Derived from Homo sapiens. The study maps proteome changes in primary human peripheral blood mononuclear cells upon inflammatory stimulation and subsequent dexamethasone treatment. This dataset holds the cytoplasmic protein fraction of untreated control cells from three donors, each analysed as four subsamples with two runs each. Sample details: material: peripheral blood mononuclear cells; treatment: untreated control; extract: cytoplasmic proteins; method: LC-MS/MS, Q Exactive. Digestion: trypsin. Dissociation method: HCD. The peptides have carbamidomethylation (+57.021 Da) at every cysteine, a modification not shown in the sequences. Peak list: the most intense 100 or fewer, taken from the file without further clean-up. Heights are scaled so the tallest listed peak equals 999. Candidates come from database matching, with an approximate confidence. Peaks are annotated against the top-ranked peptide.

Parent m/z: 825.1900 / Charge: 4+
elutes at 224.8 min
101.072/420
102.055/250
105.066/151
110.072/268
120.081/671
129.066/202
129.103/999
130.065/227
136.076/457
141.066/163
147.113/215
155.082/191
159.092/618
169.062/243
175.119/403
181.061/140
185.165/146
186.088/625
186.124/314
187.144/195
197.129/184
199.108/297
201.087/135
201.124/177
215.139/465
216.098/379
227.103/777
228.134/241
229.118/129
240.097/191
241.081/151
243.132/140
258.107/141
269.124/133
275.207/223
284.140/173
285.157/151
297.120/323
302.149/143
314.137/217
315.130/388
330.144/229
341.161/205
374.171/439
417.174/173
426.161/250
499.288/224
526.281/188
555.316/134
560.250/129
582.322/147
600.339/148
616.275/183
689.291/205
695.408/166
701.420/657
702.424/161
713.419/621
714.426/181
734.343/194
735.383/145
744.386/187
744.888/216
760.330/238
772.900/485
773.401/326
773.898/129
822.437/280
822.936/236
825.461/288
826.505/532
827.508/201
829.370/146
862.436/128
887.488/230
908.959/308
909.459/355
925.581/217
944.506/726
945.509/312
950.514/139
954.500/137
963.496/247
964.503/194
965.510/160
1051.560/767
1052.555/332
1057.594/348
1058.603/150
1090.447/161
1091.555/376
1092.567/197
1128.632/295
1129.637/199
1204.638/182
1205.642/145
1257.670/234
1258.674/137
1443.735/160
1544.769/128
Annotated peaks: 147.113 y1; 275.207 y2; 701.420 y6; 887.488 y8; 944.506 y9; 1057.594 y10; 1128.632 y11; 1257.670 y12; 1443.735 y13; 908.959 y16^2; 186.124 b2; 499.288 b5; 600.339 b6; 713.419 b7; 925.581 b9; 129.103 y1-H2O; 582.322 b6-H2O; 695.408 b7-H2O; 228.134 int. LGG; 285.157 int. VQG; 297.120 int. GQE-H2O; 314.137 int. EPS; 315.130 int. GQE; 374.171 int. PEF; 555.316 int. PSEIK; 560.250 int. PEFW; 689.291 int. PEFWE; 760.330 int. PEFWEA; 101.072 immonium Q; 102.055 immonium E; 120.081 immonium F; 159.092 immonium W; 702.424 y6 M+1; 714.426 b7 M+1; 909.459 y16^2 M+1; 945.509 y9 M+1; 1058.603 y10 M+1; 1129.637 y11 M+1; 1258.674 y12 M+1
Likeliest peptide: GKAEITLLVQGQELPEFWEALGGEPSEIKK isolated at M+1 (leaning, 80%); else something else (doubtful, 20%)
Measured neutral mass: 3296.731 Da (M+1 peak)